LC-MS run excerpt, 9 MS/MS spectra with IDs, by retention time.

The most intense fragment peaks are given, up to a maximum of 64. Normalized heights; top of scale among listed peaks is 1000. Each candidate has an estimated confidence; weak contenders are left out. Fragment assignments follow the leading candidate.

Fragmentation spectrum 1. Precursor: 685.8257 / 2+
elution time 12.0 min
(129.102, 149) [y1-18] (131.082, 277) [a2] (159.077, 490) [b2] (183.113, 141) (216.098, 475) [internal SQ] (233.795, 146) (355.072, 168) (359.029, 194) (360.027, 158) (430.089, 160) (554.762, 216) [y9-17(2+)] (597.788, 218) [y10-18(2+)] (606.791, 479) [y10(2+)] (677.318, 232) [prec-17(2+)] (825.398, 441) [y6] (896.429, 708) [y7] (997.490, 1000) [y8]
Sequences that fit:
- SASQTAEEYKEK (90%)
Mods: none
Precursor mass error: +0.5 ppm
Source protein: Serine/threonine-protein phosphatase 5 (NEZAVI_LOCUS6633, A0A9P0H702)
Order not shown by the fragments: S1-A2, S3-Q4, E7-K12

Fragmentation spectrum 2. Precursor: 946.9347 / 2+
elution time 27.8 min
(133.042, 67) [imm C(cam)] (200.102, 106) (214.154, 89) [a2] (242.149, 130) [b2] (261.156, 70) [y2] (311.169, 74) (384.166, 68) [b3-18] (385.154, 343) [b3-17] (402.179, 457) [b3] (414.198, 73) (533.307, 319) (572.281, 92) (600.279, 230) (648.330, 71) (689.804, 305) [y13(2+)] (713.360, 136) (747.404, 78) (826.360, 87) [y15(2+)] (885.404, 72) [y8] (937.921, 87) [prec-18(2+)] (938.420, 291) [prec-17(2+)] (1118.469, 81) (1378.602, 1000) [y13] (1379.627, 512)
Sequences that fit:
- QIC[Carbamidomethyl]IPGSHDSGMSVYNK (90%)
Mods: carbamidomethylation on C3
Precursor mass error: -0.4 ppm
Source protein: Phosphatidylinositol diacylglycerol-lyase (NEZAVI_LOCUS3203, A0A9P0E645)
Order not shown by the fragments: Q1-I2, P5-D9, S10-Y15, N16-K17

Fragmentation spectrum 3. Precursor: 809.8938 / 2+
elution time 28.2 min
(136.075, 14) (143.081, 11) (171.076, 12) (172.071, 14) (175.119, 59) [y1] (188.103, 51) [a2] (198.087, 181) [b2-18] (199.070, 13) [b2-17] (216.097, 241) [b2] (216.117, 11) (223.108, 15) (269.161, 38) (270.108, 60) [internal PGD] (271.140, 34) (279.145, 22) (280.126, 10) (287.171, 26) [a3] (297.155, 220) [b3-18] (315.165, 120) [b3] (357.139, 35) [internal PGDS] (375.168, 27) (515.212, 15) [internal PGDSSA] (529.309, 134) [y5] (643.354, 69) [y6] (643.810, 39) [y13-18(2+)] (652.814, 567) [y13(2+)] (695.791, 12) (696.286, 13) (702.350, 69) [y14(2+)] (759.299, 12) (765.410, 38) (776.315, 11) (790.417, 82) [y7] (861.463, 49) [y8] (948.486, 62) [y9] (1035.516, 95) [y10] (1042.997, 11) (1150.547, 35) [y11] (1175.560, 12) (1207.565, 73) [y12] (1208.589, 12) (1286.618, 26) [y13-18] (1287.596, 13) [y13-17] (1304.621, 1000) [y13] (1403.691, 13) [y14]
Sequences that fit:
- NTVPGDSSAFNPSGIR (99%)
Mods: none
Precursor mass error: -1.0 ppm
Source protein: Serine hydroxymethyltransferase (NEZAVI_LOCUS2995, A0A9P0H211)
Order not shown by the fragments: N1-T2, P12-I15

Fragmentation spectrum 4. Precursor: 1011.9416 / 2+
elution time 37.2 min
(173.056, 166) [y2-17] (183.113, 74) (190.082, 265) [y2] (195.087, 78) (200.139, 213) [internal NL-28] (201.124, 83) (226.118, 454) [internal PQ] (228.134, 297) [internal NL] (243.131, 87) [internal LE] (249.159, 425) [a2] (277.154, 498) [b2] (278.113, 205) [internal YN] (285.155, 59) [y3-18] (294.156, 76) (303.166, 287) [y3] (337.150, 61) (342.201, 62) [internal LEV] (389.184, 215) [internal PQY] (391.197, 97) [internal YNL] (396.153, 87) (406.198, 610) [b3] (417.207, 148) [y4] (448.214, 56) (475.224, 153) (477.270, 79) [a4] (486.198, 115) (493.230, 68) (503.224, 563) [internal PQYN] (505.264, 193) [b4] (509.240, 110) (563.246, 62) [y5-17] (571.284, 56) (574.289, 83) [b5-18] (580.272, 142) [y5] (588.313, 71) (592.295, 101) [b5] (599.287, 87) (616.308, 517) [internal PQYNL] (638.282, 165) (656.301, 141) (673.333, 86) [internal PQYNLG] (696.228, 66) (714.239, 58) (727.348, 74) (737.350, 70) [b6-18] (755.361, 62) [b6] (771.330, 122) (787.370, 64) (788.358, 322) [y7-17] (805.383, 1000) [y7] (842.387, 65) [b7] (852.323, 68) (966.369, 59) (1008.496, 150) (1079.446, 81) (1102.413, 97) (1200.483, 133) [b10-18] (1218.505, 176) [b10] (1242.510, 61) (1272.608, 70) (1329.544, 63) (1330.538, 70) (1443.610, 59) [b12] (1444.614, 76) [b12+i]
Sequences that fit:
- YLEVSYSC[Carbamidomethyl]SEPQYNLGN (99%)
Mods: carbamidomethylation on C8
Precursor mass error: +0.5 ppm
Source protein: SUEL-type lectin domain-containing protein (NEZAVI_LOCUS4998, A0A9P0E5X3)
Order not shown by the fragments: Y1-L2, C8-E10, P11-Q12, G16-N17

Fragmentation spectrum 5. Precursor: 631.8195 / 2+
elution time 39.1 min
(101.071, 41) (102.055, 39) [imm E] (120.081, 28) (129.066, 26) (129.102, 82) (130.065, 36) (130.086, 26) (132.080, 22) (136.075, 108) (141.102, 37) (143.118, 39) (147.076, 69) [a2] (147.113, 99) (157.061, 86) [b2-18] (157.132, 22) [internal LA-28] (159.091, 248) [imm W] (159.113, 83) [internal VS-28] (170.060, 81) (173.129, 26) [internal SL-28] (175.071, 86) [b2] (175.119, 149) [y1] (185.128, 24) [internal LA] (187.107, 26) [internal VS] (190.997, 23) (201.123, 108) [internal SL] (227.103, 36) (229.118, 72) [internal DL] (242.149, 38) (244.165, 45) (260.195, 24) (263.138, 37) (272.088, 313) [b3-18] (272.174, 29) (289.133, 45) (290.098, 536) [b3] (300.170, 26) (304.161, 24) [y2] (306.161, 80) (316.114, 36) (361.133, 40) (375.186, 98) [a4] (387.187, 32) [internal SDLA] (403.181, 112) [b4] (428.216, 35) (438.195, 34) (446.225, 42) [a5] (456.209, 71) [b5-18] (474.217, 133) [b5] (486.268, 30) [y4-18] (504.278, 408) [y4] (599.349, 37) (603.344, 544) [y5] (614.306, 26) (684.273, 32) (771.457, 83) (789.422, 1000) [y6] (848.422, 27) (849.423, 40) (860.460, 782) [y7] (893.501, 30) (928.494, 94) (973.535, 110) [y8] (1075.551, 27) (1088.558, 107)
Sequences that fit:
- SSDLAWVSLER (99%)
Mods: none
Precursor mass error: -4.6 ppm
Source protein: Dynein heavy chain, cytoplasmic (NEZAVI_LOCUS2277, A0A9P0DZZ6)
Order not shown by the fragments: S8-L9

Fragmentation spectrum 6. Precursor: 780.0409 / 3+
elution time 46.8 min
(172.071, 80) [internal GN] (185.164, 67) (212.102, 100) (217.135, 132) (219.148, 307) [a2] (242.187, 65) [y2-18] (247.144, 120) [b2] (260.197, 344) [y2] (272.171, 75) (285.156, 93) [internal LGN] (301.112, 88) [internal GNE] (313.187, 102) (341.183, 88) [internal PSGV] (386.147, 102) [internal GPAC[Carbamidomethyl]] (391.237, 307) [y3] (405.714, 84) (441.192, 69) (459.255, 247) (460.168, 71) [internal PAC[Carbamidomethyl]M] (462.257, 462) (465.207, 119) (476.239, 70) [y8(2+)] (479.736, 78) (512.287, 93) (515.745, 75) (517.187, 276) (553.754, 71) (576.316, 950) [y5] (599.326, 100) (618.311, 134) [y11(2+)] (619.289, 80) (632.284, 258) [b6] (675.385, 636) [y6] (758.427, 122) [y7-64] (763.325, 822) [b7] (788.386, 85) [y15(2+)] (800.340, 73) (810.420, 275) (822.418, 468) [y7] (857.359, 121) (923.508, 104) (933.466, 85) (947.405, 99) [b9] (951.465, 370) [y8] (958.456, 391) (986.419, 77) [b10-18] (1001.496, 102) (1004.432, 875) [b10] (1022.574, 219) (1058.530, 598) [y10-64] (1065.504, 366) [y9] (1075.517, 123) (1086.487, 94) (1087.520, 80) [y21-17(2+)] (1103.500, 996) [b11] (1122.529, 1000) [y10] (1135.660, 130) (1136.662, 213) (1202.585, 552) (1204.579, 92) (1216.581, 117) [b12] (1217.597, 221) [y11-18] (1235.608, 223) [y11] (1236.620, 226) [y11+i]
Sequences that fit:
- FVGPAC[Carbamidomethyl]MPSGVLGNEM[Oxidation]VGQMLK (99%)
Mods: carbamidomethylation on C6 and oxidation on M16
Precursor mass error: +0.8 ppm
Source protein: limulus clotting factor C (NEZAVI_LOCUS14981, A0A9P0MWT7)
Order not shown by the fragments: F1-V2, G3-C6, P8-S9, G18-Q19, L21-K22

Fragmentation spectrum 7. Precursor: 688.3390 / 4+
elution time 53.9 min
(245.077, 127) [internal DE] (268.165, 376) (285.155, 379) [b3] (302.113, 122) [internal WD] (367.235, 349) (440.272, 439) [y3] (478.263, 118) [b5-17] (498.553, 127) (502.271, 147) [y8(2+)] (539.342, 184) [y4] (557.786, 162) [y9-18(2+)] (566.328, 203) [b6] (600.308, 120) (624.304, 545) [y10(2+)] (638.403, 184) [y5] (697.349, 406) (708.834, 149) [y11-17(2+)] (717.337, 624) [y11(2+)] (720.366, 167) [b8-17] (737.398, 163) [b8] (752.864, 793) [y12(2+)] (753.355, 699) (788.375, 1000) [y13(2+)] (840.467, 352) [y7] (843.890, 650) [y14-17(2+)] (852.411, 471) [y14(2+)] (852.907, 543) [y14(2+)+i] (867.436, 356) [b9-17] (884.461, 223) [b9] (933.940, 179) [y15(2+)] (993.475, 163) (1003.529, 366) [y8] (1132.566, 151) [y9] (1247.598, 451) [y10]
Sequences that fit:
- LGNPIAGNFYQAAWDEYSDVVHKR (99%)
Mods: none
Precursor mass error: +0.7 ppm
Source protein: Uncharacterized protein (NEZAVI_LOCUS12826, A0A9P0MUY2)
Order not shown by the fragments: L1-N3, P4-A6, G7-N8, S18-D19, H22-R24

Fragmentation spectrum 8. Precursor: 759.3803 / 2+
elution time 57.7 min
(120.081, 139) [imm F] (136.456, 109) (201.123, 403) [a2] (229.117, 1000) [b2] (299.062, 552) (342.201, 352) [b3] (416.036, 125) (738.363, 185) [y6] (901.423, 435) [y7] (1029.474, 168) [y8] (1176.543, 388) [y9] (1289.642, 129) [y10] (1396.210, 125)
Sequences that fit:
- VELFQYLEDFSK (90%)
Mods: none
Precursor mass error: +0.7 ppm
Source protein: Regulator of nonsense transcripts 2 (NEZAVI_LOCUS117, A0A9P0DXA0)
Order not shown by the fragments: V1-E2, L7-K12

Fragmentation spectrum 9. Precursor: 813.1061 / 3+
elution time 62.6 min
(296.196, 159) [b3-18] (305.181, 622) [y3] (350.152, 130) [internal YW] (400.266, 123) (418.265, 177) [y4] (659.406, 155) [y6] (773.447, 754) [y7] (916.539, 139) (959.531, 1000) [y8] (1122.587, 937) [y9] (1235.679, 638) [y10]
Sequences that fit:
- LSLASTNIESSVLYWNQLLGTK (90%)
Mods: none
Precursor mass error: +2.6 ppm
Source protein: VOC domain-containing protein (NEZAVI_LOCUS11840, A0A9P0HK39)
Order not shown by the fragments: L1-V12, Q17-L18, G20-K22

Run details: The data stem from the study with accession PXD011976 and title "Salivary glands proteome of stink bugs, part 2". Sampled organism(s): Nezara viridula. Sample conditions: material: salivary glands; sex and stage: mature female; extract: soluble protein extract, trypsin digest. Proteolysis: trypsin. Spectra from Q Exactive Plus.